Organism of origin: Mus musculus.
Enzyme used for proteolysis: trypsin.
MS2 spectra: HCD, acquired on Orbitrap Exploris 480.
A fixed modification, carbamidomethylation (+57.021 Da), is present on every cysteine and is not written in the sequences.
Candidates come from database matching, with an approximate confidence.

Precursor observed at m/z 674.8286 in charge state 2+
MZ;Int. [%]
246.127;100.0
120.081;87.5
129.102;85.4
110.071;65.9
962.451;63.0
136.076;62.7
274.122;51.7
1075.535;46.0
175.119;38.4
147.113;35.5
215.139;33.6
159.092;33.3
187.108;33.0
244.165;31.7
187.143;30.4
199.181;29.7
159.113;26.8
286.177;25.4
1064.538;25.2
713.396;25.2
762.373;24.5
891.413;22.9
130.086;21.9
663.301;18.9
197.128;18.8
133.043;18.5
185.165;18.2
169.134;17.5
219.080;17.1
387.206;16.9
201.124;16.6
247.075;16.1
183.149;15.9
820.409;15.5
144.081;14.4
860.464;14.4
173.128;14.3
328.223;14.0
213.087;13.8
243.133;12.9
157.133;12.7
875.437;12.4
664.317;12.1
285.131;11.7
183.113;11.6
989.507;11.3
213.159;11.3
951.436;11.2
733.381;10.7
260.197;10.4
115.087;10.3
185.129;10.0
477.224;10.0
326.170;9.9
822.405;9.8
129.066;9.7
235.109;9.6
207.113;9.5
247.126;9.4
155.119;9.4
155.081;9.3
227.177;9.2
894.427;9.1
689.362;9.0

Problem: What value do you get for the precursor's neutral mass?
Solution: 1347.643 Da, found by subtracting 1.00728 from the m/z and multiplying the difference by 2.

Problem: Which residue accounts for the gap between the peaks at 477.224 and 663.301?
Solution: Peak-to-peak difference 186.077; matches tryptophan (W), residue mass 186.079.

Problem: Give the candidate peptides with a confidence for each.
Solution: CLIAEVWCAAR (near certain)

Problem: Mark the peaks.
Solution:
a1 133.043
imm. W 159.092
y1 175.119
a2 246.127
b2 274.122
b3 387.206
y4 477.224
y5 663.301
y6 762.373
y7 891.413
y8 962.451
y9 1075.535

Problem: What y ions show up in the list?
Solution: y1, y4, y5, y6, y7, y8 and y9.